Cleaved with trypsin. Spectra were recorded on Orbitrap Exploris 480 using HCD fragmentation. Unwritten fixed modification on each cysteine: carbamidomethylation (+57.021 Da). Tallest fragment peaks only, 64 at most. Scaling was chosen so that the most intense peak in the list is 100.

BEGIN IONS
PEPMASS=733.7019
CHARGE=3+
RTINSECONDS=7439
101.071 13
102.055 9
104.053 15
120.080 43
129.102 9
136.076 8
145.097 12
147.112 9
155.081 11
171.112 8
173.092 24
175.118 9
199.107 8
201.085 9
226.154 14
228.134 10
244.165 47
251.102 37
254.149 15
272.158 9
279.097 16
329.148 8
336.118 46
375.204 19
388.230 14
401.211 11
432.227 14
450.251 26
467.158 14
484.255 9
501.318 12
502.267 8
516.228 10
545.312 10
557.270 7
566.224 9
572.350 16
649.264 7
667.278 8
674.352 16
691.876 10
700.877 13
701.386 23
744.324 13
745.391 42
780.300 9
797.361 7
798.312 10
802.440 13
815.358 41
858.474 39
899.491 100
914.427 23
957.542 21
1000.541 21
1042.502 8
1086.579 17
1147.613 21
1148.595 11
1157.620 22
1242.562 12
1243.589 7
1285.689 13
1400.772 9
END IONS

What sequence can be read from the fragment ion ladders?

The precursor at m/z 733.7019 with charge 3+ has a neutral mass of 2198.084 Da.

y ions read from the C-terminal end; the starting point is water plus a proton (19.018):
y1 147.112: +128.094 = K
y2 244.165: +97.053 = P
y3 375.204: +131.039 = M
y4 432.227: +57.023 = G
y5 545.312: +113.085 = L/I
y6 674.352: +129.040 = E
y7 745.391: +71.039 = A
y8 858.474: +113.083 = L/I
y9 957.542: +99.068 = V
y10 1086.579: +129.037 = E
y11 1157.620: +71.041 = A
y12 1285.689: +128.069 = Q
Delta (MH+ - last y): 913.40 = residues not identified by this step

b ladder from the N-terminus, baseline proton = 1.007:
b2 173.092: +172.085 = possibly A + T
b3 272.158: +99.066 = V
b5 516.228: +244.070 = possibly D + E, or M(+15.99) + P
b7 744.324: +228.096 = possibly D + L/I, or E + V, or M + P, or N + N
b8 815.358: +71.034 = A
b9 914.427: +99.069 = V
b 1242.562: +328.135 = residues not identified by this step

Combined: [gap 172.085]V[gap 244.070][gap 228.096]AVQAEVLAELGMPK. These steps give only the mass of each gap. Leu and Ile weigh the same, so both are written L.

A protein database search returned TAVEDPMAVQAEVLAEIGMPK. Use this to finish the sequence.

TA accounts for the 172.085 gap (calc. 172.085).
ED accounts for the 244.070 gap (calc. 244.070).
PM accounts for the 228.096 gap (calc. 228.093).
Total: 2198.096 Da calculated, 2198.084 Da from the precursor.

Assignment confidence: high, 99%
Peak identities: immonium Q 101.071; immonium E 102.055; immonium M 104.053; y1-H2O+ 129.102; a2+ 145.097; y1+ 147.112; b2-H2O+ 155.081; internal-AV 171.112; b2+ 173.092; internal-AE 201.085; y2-H2O+ 226.154; internal-VQ 228.134; y2+ 244.165; b3-H2O+ 254.149; b3+ 272.158; y3+ 375.204; y4+ 432.227; b5+ 516.228; y5+ 545.312; y6+ 674.352; b7+ 744.324; y7+ 745.391; b8+ 815.358; y8+ 858.474; b9+ 914.427; y9+ 957.542; y10+ 1086.579; y11+ 1157.620; b12+ 1242.562; y12+ 1285.689